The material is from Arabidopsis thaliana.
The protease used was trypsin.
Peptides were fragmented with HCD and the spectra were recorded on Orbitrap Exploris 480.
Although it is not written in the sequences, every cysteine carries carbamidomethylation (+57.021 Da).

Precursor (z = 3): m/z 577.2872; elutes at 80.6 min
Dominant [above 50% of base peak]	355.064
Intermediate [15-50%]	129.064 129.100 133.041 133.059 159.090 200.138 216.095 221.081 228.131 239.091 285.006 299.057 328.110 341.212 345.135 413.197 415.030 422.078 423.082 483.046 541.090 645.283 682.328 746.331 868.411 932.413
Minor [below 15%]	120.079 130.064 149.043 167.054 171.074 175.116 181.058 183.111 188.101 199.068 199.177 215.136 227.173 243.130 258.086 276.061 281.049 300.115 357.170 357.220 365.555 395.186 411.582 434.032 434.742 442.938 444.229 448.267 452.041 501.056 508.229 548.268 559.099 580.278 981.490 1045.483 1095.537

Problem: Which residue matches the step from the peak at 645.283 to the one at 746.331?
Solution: A gap of 101.048 fits threonine (T), residue mass 101.048.

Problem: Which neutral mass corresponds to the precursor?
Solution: A neutral mass of 1728.840 Da follows from (m/z − 1.00728) × 3.

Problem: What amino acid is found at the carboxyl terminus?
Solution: Arginine, written R.

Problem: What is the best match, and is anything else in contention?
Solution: TNELLNLWTHM(+15.99)WR (prob. 98%)

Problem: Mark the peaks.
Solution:
216.095  b2
746.331  y5
682.328  y5-CH4SO
159.090  immonium W
868.411  y6-CH4SO
932.413  y6
645.283  y4
345.135  b3
328.110  b3-NH3
341.212  internal-LLN
1045.483  y7
199.068  b2-NH3
508.229  y3
580.278  y8++
444.229  y3-CH4SO
981.490  y7-CH4SO
1095.537  y8-CH4SO
357.170  internal-NEL
188.101  a2
548.268  y8-CH4SO++
175.116  y1

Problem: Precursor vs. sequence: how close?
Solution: The expected m/z is 577.2875, making the error -0.5 ppm.